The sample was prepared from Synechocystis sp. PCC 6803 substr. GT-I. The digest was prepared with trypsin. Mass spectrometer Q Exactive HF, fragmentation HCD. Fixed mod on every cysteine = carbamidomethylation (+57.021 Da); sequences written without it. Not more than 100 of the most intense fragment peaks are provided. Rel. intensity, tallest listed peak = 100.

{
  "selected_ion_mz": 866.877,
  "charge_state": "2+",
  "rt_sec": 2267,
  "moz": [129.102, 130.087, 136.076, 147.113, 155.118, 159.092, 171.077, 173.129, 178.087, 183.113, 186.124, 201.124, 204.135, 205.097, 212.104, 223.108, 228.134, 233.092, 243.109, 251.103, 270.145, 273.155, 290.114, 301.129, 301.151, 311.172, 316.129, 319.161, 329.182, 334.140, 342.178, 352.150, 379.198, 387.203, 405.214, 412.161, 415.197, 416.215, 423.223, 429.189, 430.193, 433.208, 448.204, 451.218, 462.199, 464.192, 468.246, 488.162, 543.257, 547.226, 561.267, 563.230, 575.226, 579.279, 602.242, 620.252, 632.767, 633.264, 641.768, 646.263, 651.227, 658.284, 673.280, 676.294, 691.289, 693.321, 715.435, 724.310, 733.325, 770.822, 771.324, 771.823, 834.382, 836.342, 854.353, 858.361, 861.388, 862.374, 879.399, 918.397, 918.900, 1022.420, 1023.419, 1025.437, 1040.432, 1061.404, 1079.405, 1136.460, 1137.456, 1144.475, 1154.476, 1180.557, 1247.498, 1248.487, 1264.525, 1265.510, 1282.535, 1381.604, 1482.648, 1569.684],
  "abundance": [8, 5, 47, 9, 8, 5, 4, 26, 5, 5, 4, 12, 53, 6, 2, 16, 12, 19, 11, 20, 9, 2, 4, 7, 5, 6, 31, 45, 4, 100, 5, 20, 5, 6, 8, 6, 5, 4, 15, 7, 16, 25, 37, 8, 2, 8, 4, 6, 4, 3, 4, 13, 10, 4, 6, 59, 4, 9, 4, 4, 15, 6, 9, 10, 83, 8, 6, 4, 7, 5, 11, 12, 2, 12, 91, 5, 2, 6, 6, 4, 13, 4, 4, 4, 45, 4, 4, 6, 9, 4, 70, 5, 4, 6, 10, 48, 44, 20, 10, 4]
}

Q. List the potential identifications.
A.
1. YSTVQNWYAGDEN[Deamidated]GK (near certain)

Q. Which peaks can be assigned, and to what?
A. y1-H2O 129.102, y1-NH3 130.087, immonium Y 136.076, y1 147.113, immonium W 159.092, int(TV-CO) 173.129, int(TV-H2O) 183.113, y2-H2O 186.124, int(TV) 201.124, y2 204.135, a2 223.108, int(VQ) 228.134, b2-H2O 233.092, int(QN) 243.109, b2 251.103, int(NW) 301.129, y3-H2O 301.151, int(TVQ-H2O) 311.172, y3 319.161, int(TVQ) 329.182, b3-H2O 334.140, int(VQN) 342.178, b3 352.150, int(STVQ) 416.215, a4 423.223, int(QNW) 429.189, y4-H2O 430.193, b4-H2O 433.208, y4 448.204, b4 451.218, int(NWY) 464.192, b5-H2O 561.267, y5 563.230, b5 579.279, y6-H2O 602.242, y6 620.252, y11-H2O++ 632.767, y11++ 641.768, y7-H2O 673.280, b6-NH3 676.294, y7 691.289, b6 693.321, y8-H2O 836.342, y8 854.353, precursor-NH3++ 858.361, b7-H2O 861.388, b7-NH3 862.374, b7 879.399, y9-H2O 1022.420, y9-H2O iso1 1023.419, b8-NH3 1025.437, y9 1040.432, y10-H2O 1136.460, y10-NH3 1137.456, y10 1154.476, y11-H2O 1264.525, y11-NH3 1265.510, y11 1282.535, y12 1381.604, y13 1482.648, y14 1569.684